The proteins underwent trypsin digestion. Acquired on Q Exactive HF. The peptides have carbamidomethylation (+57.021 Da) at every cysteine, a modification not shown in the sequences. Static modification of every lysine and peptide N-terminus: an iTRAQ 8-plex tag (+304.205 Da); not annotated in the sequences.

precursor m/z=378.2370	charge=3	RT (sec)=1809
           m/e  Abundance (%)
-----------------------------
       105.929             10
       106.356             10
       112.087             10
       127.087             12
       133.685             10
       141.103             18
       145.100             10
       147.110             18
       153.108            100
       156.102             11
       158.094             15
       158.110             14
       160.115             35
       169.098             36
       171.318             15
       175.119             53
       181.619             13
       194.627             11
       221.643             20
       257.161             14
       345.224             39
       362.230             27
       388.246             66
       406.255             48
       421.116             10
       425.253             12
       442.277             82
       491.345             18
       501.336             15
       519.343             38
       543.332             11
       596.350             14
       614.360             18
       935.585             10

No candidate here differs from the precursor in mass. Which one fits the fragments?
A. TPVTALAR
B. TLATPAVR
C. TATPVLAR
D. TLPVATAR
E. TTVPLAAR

Choice B, TLATPAVR.

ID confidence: 0.99
Fragment matches:
mz,ion
175.119,y1
345.224,y3
442.277,y4
221.643,y4^2+
543.332,y5
614.360,y6
406.255,b1
519.343,b2
158.094,y1-NH3
257.161,y2-NH3
425.253,y4-NH3
596.350,y6-H2O
501.336,b2-H2O
491.345,a2
141.103,int. PA-CO
169.098,int. PA
112.087,immonium R-NH3